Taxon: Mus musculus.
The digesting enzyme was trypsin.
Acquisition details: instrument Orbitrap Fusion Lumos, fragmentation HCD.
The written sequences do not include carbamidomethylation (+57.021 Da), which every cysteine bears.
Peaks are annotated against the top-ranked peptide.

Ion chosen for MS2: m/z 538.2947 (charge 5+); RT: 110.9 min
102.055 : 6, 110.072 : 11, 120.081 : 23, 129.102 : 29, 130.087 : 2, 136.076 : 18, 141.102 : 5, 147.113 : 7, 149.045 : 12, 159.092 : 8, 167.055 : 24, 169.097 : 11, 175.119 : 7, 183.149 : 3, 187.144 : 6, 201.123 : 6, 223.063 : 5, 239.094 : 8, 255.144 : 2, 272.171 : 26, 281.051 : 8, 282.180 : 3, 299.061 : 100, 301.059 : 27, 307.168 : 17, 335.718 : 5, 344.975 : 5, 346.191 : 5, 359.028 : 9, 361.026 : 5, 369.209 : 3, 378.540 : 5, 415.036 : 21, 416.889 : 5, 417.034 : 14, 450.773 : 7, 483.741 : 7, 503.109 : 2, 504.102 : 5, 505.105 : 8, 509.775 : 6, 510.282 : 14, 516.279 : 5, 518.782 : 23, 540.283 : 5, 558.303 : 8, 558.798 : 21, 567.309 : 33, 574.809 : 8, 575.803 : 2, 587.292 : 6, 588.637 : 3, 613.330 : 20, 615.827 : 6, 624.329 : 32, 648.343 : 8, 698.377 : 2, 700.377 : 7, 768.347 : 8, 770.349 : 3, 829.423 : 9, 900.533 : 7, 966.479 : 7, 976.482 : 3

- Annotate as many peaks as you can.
  102.055 (immonium E), 110.072 (immonium H), 120.081 (b(2)-18^2+), 159.092 (immonium W), 175.119 (y(1)), 255.144 (y(2)-17), 272.171 (y(2)), 282.180 (int LPA), 346.191 (b(9)^3+), 378.540 (b(10)^3+), 483.741 (y(7)^2+), 509.775 (b(9)-18^2+), 518.782 (b(9)^2+), 540.283 (y(8)^2+), 558.303 (b(10)-18^2+), 558.798 (b(10)-17^2+), 567.309 (b(10)^2+), 575.803 (y(9)^2+), 587.292 (y(4)), 615.827 (b(11)^2+), 624.329 (y(10)^2+), 700.377 (y(5)), 829.423 (y(6)), 966.479 (y(7))

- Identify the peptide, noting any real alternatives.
  1. QKDPGLLHFPPPLPALHELWEPR, 99%

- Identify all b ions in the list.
  b9, b10 and b11.